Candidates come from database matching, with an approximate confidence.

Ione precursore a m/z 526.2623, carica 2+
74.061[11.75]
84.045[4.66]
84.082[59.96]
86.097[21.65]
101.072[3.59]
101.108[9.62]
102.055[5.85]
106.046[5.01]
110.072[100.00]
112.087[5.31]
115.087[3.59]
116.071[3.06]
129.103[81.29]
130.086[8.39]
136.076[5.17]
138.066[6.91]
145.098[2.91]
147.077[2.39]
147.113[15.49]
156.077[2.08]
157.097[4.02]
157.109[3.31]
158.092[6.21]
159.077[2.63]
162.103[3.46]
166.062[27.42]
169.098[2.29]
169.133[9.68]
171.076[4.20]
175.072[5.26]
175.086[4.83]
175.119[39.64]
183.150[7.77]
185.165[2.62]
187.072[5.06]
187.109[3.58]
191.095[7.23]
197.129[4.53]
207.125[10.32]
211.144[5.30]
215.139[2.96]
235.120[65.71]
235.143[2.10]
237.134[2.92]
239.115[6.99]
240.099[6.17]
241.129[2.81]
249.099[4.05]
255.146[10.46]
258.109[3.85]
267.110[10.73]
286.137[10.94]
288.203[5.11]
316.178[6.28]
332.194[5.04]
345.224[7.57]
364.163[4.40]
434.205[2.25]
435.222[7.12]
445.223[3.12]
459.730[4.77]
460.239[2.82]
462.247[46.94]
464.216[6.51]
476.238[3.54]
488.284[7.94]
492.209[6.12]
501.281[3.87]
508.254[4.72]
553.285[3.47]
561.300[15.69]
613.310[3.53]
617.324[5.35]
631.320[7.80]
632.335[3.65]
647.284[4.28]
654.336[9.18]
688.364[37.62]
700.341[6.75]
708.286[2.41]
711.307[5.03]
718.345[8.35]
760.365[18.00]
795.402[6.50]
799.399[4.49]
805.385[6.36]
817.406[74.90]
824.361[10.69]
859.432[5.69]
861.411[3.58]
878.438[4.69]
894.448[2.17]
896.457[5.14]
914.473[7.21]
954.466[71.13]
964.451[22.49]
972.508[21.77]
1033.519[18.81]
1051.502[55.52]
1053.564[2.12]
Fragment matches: 84.045: Imm-E-H2O | 86.097: Imm-L/I | 102.055: Imm-E | 110.072: Imm-H | 112.087: Imm-R-NH3 | 157.109: y1-H2O | 158.092: y1-NH3 | 175.119: y1 | 207.125: a2 | 235.120: b2 | 364.163: b3 | 488.284: y4 | 617.324: y5 | 688.364: y6 | 799.399: y7-H2O | 817.406: y7 | 954.466: y8
Best hit: PHEAELAER (firm)
Mods: none
Calculated mass: 1050.5094 Da
Error: +0.6 ppm
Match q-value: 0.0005
Source protein: D-inositol 3-phosphate glycosyltransferase (SRIMR7_08435, A0ABY3Z0Y8)
Location: 69-77
Organism: Streptomyces rimosus
Residues whose order the peaks leave open: L6-E8

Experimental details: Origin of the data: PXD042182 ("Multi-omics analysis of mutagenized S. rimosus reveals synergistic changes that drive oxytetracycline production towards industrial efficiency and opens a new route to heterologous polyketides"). The sample comes from Streptomyces rimosus subsp. rimosus. Recorded for this sample: material: cells. Peptides were generated by digestion with trypsin. Mass spectrometer: Q Exactive HF. Fragments with a clear isotope pattern were recalculated as singly charged ions.